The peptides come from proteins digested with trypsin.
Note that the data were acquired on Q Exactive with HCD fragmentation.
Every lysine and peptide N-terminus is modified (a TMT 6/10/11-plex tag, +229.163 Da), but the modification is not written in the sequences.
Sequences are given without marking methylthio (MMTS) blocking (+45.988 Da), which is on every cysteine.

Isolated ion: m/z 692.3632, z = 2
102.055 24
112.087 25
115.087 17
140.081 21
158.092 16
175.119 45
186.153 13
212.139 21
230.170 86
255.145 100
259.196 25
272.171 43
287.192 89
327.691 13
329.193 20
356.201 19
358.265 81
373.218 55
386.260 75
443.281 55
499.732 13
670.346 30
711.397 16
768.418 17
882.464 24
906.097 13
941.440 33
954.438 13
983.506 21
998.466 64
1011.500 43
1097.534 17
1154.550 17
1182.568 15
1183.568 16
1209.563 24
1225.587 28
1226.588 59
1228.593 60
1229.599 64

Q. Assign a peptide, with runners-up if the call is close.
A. GVGPGGGGGGETPR, 99%

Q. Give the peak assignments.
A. immonium E 102.055, immonium R-NH3 112.087, y1-NH3 158.092, y1 175.119, whole tag 230.170, y2-NH3 255.145, a1 259.196, y2 272.171, b1 287.192, a2 358.265, y3 373.218, b2 386.260, b3 443.281, y12²⁺ 499.732, b7 711.397, b8 768.418, b10 882.464, y11 941.440, a11 983.506, y12 998.466, b11 1011.500, y13 1097.534